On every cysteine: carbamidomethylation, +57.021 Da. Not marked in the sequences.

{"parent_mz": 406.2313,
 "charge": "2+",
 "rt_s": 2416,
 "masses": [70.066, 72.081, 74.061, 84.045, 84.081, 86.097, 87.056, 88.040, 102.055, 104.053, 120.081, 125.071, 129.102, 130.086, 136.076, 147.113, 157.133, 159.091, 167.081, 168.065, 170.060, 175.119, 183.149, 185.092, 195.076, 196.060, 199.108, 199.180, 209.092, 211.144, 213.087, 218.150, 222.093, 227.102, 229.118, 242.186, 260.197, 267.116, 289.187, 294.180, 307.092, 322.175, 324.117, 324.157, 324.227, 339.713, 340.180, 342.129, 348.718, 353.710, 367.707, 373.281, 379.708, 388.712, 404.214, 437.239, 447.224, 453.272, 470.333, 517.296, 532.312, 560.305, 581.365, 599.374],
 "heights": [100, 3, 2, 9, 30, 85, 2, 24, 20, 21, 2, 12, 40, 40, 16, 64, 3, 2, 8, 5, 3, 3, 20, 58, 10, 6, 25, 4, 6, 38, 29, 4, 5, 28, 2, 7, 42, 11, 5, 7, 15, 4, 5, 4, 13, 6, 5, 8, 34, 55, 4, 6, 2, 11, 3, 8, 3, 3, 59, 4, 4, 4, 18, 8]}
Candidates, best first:
  DPEPIIK - 99%
Modified residues: none; Elemental formula: C37H62N8O12; Calculated monoisotopic mass: 810.4487 Da; Error: -0.8 ppm; Intensity explained: 78%; Bonds covered: 6 of 6; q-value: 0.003; Neutral mass: 810.448 Da
Peak labels: 70.066 is Imm-P, 84.045 is Imm-E-H2O, 84.081 is Imm-K-NH3, 86.097 is Imm-L/I, 88.040 is a1, 102.055 is Imm-E, 129.102 is y1-H2O, 130.086 is y1-NH3, 147.113 is y1, 183.149 is internal-PI-CO, 185.092 is a2, 195.076 is b2-H2O, 199.108 is internal-PE-CO, 209.092 is internal-PE-H2O, 211.144 is internal-PI, 213.087 is b2, 227.102 is internal-PE, 242.186 is y2-H2O, 260.197 is y2, 324.117 is b3-H2O, 324.157 is internal-PEP, 324.227 is internal-PII, 339.713 is y6-H2O(2+), 342.129 is b3, 348.718 is y6(2+), 373.281 is y3, 437.239 is internal-PEPI, 453.272 is internal-EPII, 470.333 is y4, 581.365 is y5-H2O, 599.374 is y5

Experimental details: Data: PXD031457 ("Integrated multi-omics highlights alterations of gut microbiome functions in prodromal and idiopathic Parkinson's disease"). Experimental condition: organism: human gut metagenome; material: feces; clinical group: idiopathic REM sleep behaviour disorder. Peptides were generated by digestion with trypsin. Measurements were performed with Q Exactive HF as the instrument.